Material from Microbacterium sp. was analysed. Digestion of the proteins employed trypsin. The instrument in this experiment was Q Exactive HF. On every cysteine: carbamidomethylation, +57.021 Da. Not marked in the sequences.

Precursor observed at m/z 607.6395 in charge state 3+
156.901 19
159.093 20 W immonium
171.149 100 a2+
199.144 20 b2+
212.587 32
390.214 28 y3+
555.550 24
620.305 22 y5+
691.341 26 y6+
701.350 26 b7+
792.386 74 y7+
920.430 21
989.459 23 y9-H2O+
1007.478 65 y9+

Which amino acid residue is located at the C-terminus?
K = lysine.

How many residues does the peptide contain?
It has 17 residues.

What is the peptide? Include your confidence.
1. VVSGQTEISQTATEGWK (confident, 99%)